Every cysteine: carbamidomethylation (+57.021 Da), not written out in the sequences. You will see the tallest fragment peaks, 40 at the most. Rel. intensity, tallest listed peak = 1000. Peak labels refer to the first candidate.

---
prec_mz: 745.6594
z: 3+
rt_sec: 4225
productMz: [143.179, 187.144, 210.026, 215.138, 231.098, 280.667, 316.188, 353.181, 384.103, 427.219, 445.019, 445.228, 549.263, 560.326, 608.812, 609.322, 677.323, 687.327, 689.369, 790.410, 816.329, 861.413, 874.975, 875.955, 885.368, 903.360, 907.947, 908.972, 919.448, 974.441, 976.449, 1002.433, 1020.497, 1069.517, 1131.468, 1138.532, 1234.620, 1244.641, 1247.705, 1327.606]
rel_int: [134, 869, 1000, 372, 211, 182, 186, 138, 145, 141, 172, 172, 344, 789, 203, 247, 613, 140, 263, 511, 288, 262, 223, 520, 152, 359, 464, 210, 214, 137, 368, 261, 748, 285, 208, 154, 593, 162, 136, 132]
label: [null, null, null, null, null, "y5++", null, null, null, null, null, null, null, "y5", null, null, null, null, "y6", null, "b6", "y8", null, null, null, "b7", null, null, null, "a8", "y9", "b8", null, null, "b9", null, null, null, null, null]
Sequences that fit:
1) MR(+6.02)EDYDSVEQDGDEPGPQR(+6.02): 90%
Calculated monoisotopic mass: 2233.9585 Da
Matched intensity: 25%
Source protein: RNA-binding protein 8A (RBM8A, Q9Y5S9)
Residues: 50-68
Protein's organism: Homo sapiens
Order taken from the database: M1-D6, G12-D13, P15-R19

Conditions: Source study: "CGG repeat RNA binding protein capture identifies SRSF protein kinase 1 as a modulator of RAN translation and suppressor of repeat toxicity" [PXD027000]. The sample was obtained from Homo sapiens. Sample conditions: strain: HEK293T; material: cells; extract: FLAG pull-down of PP7-tagged RNA. Enzyme: trypsin. Measured on Orbitrap Fusion (HCD).